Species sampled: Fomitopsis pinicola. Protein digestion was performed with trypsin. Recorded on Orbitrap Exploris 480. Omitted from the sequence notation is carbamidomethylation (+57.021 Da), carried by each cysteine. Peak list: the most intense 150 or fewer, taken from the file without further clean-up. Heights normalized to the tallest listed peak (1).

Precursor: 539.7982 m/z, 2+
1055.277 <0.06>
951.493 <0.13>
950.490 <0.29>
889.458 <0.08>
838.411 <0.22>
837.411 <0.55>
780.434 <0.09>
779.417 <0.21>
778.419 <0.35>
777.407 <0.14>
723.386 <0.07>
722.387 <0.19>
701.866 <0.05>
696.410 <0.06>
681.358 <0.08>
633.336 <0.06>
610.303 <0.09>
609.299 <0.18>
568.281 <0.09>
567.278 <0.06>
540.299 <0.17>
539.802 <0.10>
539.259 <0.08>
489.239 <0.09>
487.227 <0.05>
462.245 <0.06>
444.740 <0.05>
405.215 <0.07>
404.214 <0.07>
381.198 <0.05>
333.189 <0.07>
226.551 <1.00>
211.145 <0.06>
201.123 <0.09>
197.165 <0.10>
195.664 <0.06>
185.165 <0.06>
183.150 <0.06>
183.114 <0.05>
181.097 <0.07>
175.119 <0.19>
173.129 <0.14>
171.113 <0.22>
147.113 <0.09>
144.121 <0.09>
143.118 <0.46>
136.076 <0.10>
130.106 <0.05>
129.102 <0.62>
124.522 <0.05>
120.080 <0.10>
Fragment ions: 175.12 y1, 333.19 y3, 609.30 y5, 722.39 y6, 837.41 y7, 950.49 y8, 539.80 prec²⁺, 120.08 imm. F, 610.30 y5 M+1, 723.39 y6 M+1, 838.41 y7 M+1, 951.49 y8 M+1
ID: KLDLFESAR
Match probability: 99%
Mods: none
Molecular formula: C48H79N13O15
Theoretical neutral mass: 1077.5819 Da
Precursor mass error: -0.0 ppm
Share of listed intensity explained: 29%
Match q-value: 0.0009
Protein: NADP-dependent oxidoreductase domain-containing protein (FOMPIDRAFT_1021199, S8EM75)